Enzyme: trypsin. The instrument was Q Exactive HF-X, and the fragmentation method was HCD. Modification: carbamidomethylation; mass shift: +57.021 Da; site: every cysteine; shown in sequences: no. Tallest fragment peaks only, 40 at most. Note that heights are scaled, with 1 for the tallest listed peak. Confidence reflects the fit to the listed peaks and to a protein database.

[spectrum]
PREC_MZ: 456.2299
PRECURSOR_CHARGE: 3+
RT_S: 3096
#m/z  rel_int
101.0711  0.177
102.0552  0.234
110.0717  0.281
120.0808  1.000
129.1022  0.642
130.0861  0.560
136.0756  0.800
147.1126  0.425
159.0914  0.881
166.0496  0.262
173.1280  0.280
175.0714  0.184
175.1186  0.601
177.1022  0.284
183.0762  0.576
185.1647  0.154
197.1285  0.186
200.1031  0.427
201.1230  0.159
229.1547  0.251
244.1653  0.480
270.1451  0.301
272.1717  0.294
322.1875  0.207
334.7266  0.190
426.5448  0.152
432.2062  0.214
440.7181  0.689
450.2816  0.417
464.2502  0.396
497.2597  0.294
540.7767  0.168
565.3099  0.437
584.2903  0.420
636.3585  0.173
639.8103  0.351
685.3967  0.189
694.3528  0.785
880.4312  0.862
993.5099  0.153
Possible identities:
1. AQSSLWEDKFR (confidence 0.99)
Modifications: none; Molecular formula: C61H91N17O19; Monoisotopic mass: 1365.6677 Da; Measured neutral mass: 1365.668 Da; Residues the ladder does not order: A1-Q2
Peak annotations: immonium F (120.0808), immonium W (159.0914), y6 (880.4312), y5 (694.3528), y6^2+ (440.7181), y1 (175.1186), b2-17 (183.0762), y4 (565.3099), b2 (200.1031), y9^2+ (584.2903), y3 (450.2816), y10-17^2+ (639.8103), y7^2+ (497.2597), int. SL-28 (173.1280), immonium E (102.0552), y6-17^2+ (432.2062), y2 (322.1875), int. SS (175.0714), immonium Q (101.0711), y8^2+ (540.7767), int. SL (201.1230), y7 (993.5099)